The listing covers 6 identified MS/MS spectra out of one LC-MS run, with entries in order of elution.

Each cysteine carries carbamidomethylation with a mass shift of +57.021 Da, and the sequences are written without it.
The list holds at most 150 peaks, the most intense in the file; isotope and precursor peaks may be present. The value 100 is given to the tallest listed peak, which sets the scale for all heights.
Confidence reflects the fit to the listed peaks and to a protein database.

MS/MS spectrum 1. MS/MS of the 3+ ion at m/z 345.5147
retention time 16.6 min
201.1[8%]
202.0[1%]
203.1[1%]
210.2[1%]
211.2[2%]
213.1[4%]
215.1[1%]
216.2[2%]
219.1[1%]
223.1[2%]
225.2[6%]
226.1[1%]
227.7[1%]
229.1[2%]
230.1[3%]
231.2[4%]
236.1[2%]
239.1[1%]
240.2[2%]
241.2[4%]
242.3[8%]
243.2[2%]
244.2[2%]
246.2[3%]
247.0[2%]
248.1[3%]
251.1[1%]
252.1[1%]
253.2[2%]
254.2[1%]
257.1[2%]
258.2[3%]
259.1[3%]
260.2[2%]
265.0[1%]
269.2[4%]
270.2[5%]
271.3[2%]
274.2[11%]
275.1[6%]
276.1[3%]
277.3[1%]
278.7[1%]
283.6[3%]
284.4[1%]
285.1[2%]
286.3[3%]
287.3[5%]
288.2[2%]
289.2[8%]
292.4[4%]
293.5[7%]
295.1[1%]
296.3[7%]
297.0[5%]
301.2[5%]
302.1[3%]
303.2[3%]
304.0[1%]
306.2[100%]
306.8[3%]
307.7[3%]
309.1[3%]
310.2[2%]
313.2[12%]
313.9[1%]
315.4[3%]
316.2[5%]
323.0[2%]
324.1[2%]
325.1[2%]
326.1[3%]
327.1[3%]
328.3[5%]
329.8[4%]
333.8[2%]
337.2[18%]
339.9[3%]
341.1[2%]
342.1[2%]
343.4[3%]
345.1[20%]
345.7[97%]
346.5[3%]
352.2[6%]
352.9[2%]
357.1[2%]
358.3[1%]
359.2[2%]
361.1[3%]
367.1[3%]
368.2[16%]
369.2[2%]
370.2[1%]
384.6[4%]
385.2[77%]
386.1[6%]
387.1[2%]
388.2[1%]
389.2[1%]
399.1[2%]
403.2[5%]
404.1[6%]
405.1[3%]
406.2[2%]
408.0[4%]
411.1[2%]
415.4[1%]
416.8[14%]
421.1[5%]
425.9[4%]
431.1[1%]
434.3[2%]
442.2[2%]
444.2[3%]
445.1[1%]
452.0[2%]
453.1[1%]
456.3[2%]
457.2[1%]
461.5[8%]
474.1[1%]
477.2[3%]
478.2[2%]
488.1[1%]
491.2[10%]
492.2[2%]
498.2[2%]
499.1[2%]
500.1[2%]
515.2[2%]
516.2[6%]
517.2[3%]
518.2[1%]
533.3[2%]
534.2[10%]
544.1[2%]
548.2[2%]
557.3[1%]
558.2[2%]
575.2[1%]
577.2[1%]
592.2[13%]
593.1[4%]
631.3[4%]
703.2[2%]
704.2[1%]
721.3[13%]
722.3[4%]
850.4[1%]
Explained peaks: 303.2 [y2]; 491.2 [y4]; 592.2 [y5]; 721.3 [y6]; 544.1 [b5]; 416.8 [y7-H2O²⁺]; 492.2 [y4 13C]; 593.1 [y5 13C]; 722.3 [y6 13C]
Candidate: IAEETGMKR, 90%
Matched intensity: 8%
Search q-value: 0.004
Source protein: Ribonuclease J2 (rnjB, O31760)
Protein positions: 402-410

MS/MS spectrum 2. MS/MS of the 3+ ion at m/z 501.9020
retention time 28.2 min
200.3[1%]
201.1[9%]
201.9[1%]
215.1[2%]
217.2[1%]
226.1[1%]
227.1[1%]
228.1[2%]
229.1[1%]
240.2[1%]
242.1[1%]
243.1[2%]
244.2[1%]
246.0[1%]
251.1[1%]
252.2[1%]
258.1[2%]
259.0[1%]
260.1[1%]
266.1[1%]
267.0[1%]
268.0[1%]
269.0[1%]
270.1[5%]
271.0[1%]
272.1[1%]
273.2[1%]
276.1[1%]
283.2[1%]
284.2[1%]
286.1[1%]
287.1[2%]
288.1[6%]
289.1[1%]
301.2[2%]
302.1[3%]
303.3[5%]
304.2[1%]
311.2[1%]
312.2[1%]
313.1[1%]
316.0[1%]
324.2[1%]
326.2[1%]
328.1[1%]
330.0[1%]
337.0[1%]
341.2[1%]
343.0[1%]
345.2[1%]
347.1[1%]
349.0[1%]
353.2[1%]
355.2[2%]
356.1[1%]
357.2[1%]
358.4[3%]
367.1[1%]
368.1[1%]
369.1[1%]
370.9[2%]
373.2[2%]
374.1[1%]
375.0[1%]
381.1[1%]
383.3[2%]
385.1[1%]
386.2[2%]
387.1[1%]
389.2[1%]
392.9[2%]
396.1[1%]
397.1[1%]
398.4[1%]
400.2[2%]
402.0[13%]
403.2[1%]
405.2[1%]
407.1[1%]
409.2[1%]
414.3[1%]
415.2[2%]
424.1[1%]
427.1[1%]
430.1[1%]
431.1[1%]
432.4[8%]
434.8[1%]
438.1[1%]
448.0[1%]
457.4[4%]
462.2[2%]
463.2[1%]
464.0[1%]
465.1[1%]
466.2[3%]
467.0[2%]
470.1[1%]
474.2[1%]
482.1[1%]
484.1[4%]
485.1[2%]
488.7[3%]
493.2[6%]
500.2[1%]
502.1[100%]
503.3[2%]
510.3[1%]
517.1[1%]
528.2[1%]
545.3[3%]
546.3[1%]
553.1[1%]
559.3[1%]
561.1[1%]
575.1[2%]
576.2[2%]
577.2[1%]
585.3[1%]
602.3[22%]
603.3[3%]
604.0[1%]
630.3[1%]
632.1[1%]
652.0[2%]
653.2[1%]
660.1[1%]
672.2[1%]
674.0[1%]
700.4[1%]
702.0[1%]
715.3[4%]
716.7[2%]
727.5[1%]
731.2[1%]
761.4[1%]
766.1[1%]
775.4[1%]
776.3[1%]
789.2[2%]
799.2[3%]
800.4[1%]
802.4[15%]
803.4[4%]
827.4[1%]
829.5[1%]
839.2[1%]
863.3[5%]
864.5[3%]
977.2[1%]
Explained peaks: 409.2 [y3]; 863.3 [y7]; 432.4 [y7²⁺]; 488.7 [y8²⁺]; 545.3 [y9²⁺]; 602.3 [y10²⁺]; 402.0 [y10³⁺]; 301.2 [b3]; 415.2 [b4]; 864.5 [y7 13C]
Candidate: NGENILPGYHM[+15.9949]DK, 98%
Matched intensity: 16%
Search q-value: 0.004
Source protein: Uncharacterized protein YyaQ (yyaQ, P37507)
Protein positions: 77-89

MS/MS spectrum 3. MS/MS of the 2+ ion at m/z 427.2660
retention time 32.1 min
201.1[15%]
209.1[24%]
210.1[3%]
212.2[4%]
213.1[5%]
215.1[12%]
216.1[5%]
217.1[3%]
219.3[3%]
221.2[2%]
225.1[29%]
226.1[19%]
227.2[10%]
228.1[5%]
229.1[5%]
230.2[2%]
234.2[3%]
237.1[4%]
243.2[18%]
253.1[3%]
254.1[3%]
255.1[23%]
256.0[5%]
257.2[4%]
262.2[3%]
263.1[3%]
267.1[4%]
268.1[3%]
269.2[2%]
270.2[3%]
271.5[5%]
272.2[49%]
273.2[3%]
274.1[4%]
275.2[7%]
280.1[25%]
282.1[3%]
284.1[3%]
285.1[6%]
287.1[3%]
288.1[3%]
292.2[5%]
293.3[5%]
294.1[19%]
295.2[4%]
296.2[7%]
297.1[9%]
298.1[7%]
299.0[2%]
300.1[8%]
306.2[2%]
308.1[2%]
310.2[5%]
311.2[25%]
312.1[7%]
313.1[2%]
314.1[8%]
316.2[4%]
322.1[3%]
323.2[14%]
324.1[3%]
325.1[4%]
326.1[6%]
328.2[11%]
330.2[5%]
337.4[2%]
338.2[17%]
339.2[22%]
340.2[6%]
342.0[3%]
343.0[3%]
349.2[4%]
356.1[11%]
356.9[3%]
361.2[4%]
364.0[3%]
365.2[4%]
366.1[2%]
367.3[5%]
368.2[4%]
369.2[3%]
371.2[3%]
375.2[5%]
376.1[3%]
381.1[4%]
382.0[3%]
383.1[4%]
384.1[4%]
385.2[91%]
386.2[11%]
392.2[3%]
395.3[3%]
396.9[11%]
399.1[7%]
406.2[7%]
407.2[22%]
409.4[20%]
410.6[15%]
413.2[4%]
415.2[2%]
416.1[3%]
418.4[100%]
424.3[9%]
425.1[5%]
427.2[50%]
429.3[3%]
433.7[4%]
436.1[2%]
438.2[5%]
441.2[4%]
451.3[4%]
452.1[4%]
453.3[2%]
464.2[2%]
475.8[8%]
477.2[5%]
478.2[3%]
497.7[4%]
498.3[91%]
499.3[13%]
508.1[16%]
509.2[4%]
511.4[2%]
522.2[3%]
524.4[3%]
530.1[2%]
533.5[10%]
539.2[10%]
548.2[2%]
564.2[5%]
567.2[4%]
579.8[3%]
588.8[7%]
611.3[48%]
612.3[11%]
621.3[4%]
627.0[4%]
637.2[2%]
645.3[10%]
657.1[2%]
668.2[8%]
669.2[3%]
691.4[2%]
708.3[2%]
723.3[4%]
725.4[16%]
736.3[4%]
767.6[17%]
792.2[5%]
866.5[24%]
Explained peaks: 272.2 [y2]; 385.2 [y3]; 498.3 [y4]; 611.3 [y5]; 725.4 [y6]; 243.2 [b2]; 356.1 [b3]; 255.1 [y2-NH3]; 225.1 [b2-H2O]; 338.2 [b3-H2O]; 339.2 [b3-NH3]; 451.3 [b4-H2O]; 215.1 [a2]; 328.2 [a3]; 418.4 [precursor-H2O²⁺]; 356.9 [b3 13C]; 386.2 [y3 13C]; 499.3 [y4 13C]; 612.3 [y5 13C]
Candidate: QNIILPR, 99%
Matched intensity: 42%
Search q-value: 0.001
Source protein: Plipastatin synthase subunit E (ppsE, O31827)
Protein positions: 971-977

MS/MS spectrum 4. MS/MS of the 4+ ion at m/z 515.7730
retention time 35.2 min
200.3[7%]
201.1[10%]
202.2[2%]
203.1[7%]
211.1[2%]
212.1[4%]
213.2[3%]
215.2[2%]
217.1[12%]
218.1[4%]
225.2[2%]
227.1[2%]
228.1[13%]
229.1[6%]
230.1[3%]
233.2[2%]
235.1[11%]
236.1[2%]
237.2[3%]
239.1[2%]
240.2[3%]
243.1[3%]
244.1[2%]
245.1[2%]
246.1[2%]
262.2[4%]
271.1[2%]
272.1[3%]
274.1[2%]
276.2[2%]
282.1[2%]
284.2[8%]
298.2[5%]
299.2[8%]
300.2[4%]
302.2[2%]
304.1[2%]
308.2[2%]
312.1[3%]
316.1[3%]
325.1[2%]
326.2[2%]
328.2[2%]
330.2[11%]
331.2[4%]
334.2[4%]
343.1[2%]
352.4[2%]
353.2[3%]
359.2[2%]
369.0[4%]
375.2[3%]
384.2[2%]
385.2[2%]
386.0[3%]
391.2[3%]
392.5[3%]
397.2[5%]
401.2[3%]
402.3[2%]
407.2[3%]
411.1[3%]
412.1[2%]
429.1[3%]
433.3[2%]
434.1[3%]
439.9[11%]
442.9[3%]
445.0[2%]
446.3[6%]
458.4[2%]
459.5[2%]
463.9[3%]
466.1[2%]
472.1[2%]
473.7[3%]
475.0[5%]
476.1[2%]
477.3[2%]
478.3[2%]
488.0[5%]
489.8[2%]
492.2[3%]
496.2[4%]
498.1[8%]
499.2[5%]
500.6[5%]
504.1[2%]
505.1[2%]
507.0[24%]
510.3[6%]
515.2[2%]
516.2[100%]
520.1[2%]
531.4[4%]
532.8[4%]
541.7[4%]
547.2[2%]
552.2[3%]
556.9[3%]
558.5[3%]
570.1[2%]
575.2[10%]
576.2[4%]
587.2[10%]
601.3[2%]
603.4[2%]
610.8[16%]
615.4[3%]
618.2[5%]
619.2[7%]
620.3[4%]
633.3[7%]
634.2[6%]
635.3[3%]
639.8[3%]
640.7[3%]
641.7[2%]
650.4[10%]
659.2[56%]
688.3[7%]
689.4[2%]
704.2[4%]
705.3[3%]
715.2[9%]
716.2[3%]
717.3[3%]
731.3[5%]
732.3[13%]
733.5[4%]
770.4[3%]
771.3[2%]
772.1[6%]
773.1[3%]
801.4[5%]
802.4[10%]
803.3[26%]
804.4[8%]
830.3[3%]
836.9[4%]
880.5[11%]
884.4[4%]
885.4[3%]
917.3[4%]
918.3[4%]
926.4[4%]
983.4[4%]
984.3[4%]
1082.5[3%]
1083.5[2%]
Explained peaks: 312.1 [y2]; 633.3 [y5]; 770.4 [y6]; 884.4 [y7]; 1082.5 [y9]; 659.2 [y11²⁺]; 439.9 [y11³⁺]; 772.1 [y13²⁺]; 880.5 [y15²⁺]; 587.2 [y15³⁺]; 203.1 [b2]; 302.2 [b3]; 284.2 [b3-H2O]; 885.4 [y7 13C]; 1083.5 [y9 13C]
Candidate: TTVSELLPHVVNHGTYHR, 99%
Matched intensity: 17%
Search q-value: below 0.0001
Source protein: Protein DinB (dinB, Q02886)
Protein positions: 124-141

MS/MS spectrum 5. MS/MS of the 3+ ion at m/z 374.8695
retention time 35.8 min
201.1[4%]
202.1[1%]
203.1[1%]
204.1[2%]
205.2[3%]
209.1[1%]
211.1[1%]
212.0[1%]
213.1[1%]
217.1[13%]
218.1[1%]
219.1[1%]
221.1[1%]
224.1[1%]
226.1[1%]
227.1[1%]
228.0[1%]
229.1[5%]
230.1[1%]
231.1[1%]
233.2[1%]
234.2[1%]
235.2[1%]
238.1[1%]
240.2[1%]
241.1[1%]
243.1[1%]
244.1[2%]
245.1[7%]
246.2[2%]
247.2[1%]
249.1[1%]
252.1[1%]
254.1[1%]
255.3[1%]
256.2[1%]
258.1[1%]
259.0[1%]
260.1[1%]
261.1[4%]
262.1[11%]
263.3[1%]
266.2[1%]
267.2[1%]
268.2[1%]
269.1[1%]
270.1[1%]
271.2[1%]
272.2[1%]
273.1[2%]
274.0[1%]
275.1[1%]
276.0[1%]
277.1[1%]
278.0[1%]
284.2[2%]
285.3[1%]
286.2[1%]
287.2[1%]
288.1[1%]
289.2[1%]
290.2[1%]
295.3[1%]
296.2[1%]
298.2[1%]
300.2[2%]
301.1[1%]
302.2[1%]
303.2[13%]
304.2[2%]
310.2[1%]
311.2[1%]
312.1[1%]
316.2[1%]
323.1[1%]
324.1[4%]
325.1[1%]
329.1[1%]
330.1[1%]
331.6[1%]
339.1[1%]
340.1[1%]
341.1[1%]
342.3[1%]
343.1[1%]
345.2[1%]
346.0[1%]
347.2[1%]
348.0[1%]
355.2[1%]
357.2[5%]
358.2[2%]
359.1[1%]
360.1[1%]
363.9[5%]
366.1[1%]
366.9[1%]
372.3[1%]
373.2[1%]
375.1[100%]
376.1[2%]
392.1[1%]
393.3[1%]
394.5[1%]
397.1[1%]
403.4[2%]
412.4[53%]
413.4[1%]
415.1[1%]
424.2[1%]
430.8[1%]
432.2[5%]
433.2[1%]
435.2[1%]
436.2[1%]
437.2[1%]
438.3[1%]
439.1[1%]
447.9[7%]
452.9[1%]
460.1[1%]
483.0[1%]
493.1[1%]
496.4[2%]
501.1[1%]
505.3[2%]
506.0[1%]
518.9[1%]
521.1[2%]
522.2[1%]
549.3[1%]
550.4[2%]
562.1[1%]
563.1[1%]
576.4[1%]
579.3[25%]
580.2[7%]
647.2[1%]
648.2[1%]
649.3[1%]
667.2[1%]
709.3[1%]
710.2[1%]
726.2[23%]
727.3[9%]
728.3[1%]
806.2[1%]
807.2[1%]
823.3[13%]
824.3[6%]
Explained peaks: 303.2 [y2]; 432.2 [y3]; 579.3 [y4]; 290.2 [y4²⁺]; 726.2 [y5]; 363.9 [y5²⁺]; 823.3 [y6]; 412.4 [y6²⁺]; 447.9 [y7²⁺]; 505.3 [y8²⁺]; 229.1 [b2]; 300.2 [b3]; 286.2 [y2-NH3]; 201.1 [a2]; 272.2 [a3]; 433.2 [y3 13C]; 580.2 [y4 13C]; 727.3 [y5 13C]; 824.3 [y6 13C]
Candidate: IDAPFFEKR, 99%
Matched intensity: 43%
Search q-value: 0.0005
Source protein: Stress response protein YhaX (yhaX, O07539)
Protein positions: 75-83

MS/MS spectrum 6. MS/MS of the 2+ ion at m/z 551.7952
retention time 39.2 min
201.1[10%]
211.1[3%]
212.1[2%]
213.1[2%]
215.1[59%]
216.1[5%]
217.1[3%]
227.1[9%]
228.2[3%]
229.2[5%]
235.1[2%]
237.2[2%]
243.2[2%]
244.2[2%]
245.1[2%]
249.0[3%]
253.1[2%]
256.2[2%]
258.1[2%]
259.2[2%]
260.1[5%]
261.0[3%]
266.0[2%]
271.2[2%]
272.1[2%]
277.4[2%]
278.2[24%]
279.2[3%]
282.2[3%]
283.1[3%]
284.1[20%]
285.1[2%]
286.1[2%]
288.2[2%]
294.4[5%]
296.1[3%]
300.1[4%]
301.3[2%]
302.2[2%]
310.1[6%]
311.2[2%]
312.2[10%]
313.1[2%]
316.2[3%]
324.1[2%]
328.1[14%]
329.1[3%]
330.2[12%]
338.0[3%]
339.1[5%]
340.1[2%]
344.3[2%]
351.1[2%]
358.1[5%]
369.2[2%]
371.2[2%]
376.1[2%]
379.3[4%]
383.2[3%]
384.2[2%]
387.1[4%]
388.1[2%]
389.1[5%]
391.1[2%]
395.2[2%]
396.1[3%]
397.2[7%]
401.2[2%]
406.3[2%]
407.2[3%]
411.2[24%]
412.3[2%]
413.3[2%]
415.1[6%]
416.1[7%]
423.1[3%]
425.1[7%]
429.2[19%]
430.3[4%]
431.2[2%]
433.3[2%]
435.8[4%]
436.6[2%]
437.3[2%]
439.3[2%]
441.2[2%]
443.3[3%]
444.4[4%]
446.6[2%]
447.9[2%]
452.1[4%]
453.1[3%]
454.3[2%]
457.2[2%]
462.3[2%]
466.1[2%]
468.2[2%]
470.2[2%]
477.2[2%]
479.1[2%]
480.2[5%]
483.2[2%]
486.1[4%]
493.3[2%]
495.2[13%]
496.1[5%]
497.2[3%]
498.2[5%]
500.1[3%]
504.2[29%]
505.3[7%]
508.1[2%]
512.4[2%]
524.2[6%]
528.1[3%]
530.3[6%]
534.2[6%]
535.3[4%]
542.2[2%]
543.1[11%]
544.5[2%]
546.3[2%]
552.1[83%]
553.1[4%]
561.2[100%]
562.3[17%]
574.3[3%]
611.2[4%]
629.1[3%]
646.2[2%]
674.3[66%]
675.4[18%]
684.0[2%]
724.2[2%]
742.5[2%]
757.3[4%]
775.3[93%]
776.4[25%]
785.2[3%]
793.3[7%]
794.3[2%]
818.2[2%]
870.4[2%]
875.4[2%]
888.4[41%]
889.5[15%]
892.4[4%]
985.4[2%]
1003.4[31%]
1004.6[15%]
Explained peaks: 278.2 [y2]; 407.2 [y3]; 504.2 [y4]; 561.2 [y5]; 674.3 [y6]; 775.3 [y7]; 888.4 [y8]; 1003.4 [y9]; 215.1 [b2]; 328.1 [b3]; 429.2 [b4]; 542.2 [b5]; 260.1 [y2-H2O]; 389.1 [y3-H2O]; 870.4 [y8-H2O]; 985.4 [y9-H2O]; 310.1 [b3-H2O]; 411.2 [b4-H2O]; 524.2 [b5-H2O]; 300.1 [a3]; 412.3 [b4-H2O 13C]; 430.3 [b4 13C]; 505.3 [y4 13C]; 562.3 [y5 13C]; 675.4 [y6 13C]; 776.4 [y7 13C]; 889.5 [y8 13C]; 1004.6 [y9 13C]
Candidate: VDITLGPEMK, 99%
Matched intensity: 56%
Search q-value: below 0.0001
Source protein: Carbamoyl phosphate synthase pyrimidine-specific large chain (pyrAB, P25994)
Protein positions: 896-905

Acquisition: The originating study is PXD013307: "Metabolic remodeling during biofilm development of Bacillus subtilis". The analysed material came from Bacillus subtilis subsp. subtilis NCIB 3610 = ATCC 6051 = DSM 10. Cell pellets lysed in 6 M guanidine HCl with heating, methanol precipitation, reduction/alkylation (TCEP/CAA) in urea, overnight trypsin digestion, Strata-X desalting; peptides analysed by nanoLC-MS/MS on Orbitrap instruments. Experimental condition: strain: NCIB 3610; material: pellicle biofilm cells; time: 32 h. The proteins underwent trypsin digestion. Fragmentation mode: HCD. Fragment tolerance: 0.5 m/z.